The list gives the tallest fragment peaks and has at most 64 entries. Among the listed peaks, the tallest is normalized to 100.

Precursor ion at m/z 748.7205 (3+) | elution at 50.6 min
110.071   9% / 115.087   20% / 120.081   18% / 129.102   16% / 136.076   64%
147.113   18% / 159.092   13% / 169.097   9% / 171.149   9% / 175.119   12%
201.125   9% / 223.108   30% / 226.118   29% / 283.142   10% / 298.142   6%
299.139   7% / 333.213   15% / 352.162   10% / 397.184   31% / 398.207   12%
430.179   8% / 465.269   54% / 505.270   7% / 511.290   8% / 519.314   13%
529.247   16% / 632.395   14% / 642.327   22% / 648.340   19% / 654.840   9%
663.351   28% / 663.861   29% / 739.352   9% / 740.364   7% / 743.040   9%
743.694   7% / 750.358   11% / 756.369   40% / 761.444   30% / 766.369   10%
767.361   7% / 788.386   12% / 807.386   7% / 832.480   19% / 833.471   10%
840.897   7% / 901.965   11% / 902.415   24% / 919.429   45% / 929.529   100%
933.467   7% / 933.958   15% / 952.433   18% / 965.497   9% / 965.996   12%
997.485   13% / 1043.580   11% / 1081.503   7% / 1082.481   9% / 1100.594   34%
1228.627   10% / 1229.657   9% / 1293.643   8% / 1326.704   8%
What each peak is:
147.113 → y1
333.213 → y3
519.314 → y5
632.395 → y6
761.444 → y7
832.480 → y8
929.529 → y9
465.269 → y9++
1043.580 → y10
1100.594 → y11
663.351 → y13++
430.179 → b4
529.247 → b5
642.327 → b6
756.369 → b7
919.429 → b8
129.102 → y1-H2O
654.840 → y13-NH3++
739.352 → b7-NH3
902.415 → b8-NH3
743.040 → precursor-NH3+++
169.097 → internal PA
201.125 → internal LS
226.118 → internal PQ
283.142 → internal PQG
298.142 → internal PAE
397.184 → internal PQGN
398.207 → internal PSNV
511.290 → internal PSNVI
136.076 → imm(Y)
Proposed peptide: MPSNVINYPQGNPAELSVSVK, probability 90%
Modified residues: none
Molecular formula: C98H158N26O32S
Calculated mass: 2243.1256 Da
Backbone bonds with an ion: 14 of 20
Order not fixed by the main ion series: M1-N4, P9-Q10, S17-V18, S19-V20

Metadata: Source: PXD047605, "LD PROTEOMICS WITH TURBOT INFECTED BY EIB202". Organism: Scophthalmus maximus. Recorded for this sample: material: liver lipid droplets; time: 48 hours post-injection; treatment: PBS injection (control). Digested with trypsin. For these measurements the instrument was Q Exactive HF and fragmentation was done by HCD.